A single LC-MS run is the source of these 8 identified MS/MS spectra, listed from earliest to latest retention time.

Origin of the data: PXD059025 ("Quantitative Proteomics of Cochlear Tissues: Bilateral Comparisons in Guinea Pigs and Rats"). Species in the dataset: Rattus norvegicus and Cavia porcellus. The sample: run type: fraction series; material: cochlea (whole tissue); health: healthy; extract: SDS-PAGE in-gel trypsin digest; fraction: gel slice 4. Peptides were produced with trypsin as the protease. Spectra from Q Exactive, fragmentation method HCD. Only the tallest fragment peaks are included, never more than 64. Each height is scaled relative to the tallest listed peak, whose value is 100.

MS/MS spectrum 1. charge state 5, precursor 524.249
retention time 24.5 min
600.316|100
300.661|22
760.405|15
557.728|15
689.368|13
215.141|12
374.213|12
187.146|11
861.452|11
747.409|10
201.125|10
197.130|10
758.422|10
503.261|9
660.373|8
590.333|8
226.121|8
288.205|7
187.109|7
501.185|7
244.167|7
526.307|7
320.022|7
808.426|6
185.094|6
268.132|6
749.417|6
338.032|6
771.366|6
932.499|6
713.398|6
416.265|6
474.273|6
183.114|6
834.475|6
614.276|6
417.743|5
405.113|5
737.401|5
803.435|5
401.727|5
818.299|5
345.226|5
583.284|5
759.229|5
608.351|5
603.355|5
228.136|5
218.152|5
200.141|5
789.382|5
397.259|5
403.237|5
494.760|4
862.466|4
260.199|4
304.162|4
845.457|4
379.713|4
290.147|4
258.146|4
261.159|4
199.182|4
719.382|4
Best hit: INKEC[Carbamidomethyl]C[Carbamidomethyl]HGDLLEC[Carbamidomethyl]ADDRAELAK
Conf.: 90%
Fragment assignments: 218.152: y2 | 401.727: y7++ | 494.760: y9++ | 228.136: b2 | 557.728: b9++ | 614.276: b10++ | 201.125: y2-NH3 | 200.141: a2

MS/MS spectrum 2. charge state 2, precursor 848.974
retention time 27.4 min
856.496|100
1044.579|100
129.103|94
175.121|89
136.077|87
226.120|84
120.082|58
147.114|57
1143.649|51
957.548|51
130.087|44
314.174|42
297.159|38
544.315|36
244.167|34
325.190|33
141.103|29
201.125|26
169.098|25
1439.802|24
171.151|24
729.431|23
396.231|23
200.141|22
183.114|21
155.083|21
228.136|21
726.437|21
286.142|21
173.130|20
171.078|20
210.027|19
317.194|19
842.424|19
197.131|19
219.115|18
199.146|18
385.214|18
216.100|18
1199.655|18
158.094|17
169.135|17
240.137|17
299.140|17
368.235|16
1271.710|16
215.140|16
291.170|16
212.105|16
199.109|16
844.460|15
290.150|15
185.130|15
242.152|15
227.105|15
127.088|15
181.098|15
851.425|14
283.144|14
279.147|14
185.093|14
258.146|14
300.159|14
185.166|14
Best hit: VVDALGNAIDGKGPVGSK
Conf.: 99%
Fragment assignments: 147.114: y1 | 291.170: y3 | 544.315: y6 | 729.431: y8 | 844.460: y9 | 957.548: y10 | 1199.655: y13 | 199.146: b2 | 314.174: b3 | 385.214: b4 | 129.103: y1-H2O | 130.087: y1-NH3 | 171.151: a2

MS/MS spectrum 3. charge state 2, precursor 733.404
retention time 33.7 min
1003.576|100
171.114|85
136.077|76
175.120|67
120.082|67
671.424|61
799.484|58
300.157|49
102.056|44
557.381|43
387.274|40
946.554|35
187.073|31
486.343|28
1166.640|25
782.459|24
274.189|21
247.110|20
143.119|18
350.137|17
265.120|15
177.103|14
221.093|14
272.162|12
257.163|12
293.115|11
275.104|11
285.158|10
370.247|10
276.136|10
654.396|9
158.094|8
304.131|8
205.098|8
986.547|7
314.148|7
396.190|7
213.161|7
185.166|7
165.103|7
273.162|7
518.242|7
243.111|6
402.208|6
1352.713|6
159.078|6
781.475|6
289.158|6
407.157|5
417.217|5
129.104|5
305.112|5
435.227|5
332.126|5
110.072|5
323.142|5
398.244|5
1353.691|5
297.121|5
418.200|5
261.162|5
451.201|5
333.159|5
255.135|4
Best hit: LGEYGFQNAVLVR
Conf.: 99%
Fragment assignments: 175.120: y1 | 274.189: y2 | 387.274: y3 | 486.343: y4 | 557.381: y5 | 671.424: y6 | 799.484: y7 | 946.554: y8 | 1003.576: y9 | 1166.640: y10 | 1352.713: y12 | 171.114: b2 | 300.157: b3 | 158.094: y1-NH3 | 257.163: y2-NH3 | 370.247: y3-NH3 | 654.396: y6-NH3 | 782.459: y7-NH3 | 986.547: y9-NH3 | 143.119: a2 | 272.162: a3 | 159.078: GE-CO internal | 177.103: GF-CO internal | 185.166: VL-CO internal | 187.073: GE internal | 205.098: GF internal | 213.161: VL internal | 221.093: YG internal | 243.111: QN internal | 265.120: EY-CO internal | 275.104: EY-H2O internal | 276.136: FQ internal | 285.158: NAV internal | 293.115: EY internal | 314.148: QNA internal | 332.126: GEY-H2O internal | 333.159: GFQ internal | 350.137: GEY internal | 398.244: NAVL internal | 407.157: GEYG internal | 102.056: Imm-E | 120.082: Imm-F | 136.077: Imm-Y

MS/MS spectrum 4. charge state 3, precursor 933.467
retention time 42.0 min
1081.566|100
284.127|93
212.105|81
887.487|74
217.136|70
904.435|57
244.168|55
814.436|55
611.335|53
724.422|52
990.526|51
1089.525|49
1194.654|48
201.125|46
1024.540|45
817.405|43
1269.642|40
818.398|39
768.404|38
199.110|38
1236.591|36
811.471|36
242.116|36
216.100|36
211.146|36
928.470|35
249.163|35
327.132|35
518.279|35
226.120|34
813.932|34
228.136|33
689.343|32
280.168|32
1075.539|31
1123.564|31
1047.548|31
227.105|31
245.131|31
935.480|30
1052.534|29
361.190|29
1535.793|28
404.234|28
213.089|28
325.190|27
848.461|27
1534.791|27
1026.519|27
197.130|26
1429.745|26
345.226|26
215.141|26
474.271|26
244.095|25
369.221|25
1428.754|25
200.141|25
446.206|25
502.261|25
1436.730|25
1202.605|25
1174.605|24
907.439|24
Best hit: SGPFGQIFRPDNFVFGQSGAGNNWAK
Conf.: 90%
Fragment assignments: 404.234: y3 | 518.279: y4 | 689.343: y6 | 817.405: y8 | 904.435: y9 | 1089.525: y11 | 1236.591: y12 | 242.116: b3 | 446.206: b5 | 990.526: b9 | 1202.605: b11 | 200.141: y2-H2O | 201.125: y2-NH3 | 1174.605: a11

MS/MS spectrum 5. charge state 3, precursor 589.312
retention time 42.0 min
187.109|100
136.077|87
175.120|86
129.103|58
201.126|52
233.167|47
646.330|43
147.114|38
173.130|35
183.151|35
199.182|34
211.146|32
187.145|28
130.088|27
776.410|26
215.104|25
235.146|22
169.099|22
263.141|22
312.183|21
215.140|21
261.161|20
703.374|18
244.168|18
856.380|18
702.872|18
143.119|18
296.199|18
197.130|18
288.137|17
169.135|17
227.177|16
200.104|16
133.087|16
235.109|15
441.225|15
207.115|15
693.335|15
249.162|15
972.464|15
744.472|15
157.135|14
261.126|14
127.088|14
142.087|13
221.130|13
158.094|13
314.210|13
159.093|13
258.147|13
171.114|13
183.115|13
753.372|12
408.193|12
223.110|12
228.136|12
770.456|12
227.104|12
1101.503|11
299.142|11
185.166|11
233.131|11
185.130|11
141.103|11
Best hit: DVFLGTFLYEYSRR
Conf.: 90%
Fragment assignments: 175.120: y1 | 646.330: y10++ | 702.872: y11++ | 776.410: y12++ | 215.104: b2 | 158.094: y1-NH3 | 693.335: y5-NH3 | 187.109: a2 | 136.077: Imm-Y | 703.374: y11++ isotope

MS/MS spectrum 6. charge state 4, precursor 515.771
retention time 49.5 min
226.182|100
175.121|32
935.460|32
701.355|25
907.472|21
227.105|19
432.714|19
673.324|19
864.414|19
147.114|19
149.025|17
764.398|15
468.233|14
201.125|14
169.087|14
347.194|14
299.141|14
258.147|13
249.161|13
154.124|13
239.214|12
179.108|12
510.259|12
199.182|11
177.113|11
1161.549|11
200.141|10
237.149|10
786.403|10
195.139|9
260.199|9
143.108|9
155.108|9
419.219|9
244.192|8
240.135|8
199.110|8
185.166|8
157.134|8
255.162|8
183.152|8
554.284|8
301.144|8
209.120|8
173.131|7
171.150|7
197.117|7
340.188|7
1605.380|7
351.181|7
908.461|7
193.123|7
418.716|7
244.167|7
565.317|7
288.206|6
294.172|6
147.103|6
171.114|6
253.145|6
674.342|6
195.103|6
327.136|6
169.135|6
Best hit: RHPYFYAPELLYYAEK
Conf.: 99%
Fragment assignments: 147.114: y1 | 347.194: y3 | 510.259: y4 | 673.324: y5 | 786.403: y6 | 294.172: b2 | 554.284: b4 | 701.355: b5 | 351.181: b5++ | 864.414: b6 | 432.714: b6++ | 935.460: b7 | 468.233: b7++ | 1161.549: b9 | 258.147: y2-H2O | 340.188: PEL internal

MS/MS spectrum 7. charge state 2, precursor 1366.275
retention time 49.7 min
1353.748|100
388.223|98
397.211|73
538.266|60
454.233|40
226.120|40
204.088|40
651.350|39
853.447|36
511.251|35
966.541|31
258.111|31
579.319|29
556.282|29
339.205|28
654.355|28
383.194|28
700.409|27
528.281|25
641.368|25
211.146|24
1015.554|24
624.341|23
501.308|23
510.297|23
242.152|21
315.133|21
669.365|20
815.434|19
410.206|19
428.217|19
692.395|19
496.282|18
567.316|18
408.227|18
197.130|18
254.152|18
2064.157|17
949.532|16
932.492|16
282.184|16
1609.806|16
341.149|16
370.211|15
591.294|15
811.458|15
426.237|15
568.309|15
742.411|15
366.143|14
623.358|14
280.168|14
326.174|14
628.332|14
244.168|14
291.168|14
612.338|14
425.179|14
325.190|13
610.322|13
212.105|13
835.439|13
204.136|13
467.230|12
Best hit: GAGEAGLLPALDLSIPQLSLDAQLPSGK
Conf.: 90%
Fragment assignments: 204.136: y2 | 291.168: y3 | 388.223: y4 | 501.308: y5 | 700.409: y7 | 815.434: y8 | 1015.554: y10 | 1353.748: y13 | 315.133: b4 | 556.282: b7 | 669.365: b8 | 370.211: y4-H2O | 612.338: y6-NH3 | 425.179: b6-H2O | 538.266: b7-H2O | 651.350: b8-H2O | 528.281: a7 | 641.368: a8 | 242.152: AGL internal | 258.111: AGE internal | 282.184: LPA internal | 339.205: IPQ internal | 397.211: PALD internal | 426.237: SIPQ internal | 428.217: LDAQ internal | 510.297: PALDL internal | 654.355: PQLSLD internal

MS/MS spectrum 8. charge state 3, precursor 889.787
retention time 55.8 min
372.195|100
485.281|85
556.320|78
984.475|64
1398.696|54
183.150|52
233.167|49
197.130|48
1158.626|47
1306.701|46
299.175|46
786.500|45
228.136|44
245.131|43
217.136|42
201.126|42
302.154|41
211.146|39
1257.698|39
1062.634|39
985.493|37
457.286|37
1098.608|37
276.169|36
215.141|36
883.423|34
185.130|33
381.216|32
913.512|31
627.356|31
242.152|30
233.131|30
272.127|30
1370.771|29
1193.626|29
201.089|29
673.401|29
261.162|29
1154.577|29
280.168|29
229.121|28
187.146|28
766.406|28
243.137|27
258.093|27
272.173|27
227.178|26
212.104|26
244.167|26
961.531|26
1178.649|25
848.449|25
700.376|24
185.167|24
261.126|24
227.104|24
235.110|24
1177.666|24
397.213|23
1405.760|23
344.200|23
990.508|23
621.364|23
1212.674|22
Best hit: [Gln->pyro-Glu]-QFLLAAEAVDDIPFGITSNSDVFSK
Conf.: 90%
Fragment assignments: 381.216: y3 | 883.423: y8 | 984.475: y9 | 1154.577: y11 | 1398.696: y13 | 372.195: b3 | 485.281: b4 | 556.320: b5 | 627.356: b6 | 344.200: a3 | 457.286: a4 | 272.127: AAE internal | 302.154: PFG internal